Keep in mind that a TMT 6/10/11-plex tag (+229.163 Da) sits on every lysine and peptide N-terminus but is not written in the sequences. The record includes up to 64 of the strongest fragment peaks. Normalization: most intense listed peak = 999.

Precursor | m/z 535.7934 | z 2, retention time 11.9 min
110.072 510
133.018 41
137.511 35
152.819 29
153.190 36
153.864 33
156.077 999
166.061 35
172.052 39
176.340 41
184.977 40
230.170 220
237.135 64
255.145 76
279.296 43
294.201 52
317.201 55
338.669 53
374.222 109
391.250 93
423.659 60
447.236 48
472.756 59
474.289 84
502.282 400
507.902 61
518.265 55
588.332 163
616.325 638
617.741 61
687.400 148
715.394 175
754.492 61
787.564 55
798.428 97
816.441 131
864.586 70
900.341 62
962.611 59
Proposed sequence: SGQNVTVH
Conf.: 0.99
Bonds covered: 7 of 7 | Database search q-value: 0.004 | Taxon: Pisum sativum
Fragment annotation:
110.072 → immonium H
156.077 → y1
230.170 → cleaved tag
237.135 → y2-H2O
255.145 → y2
317.201 → b1
374.222 → b2
474.289 → a3
502.282 → b3
588.332 → a4
616.325 → b4
687.400 → a5
715.394 → b5
798.428 → b6-H2O
816.441 → b6

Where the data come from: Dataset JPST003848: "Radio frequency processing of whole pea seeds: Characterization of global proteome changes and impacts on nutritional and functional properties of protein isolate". The sample material stems from Lathyrus oleraceus subsp. oleraceus. Conditions of this sample: material: seed protein isolate. Protease: trypsin. Measured on Q Exactive (HCD).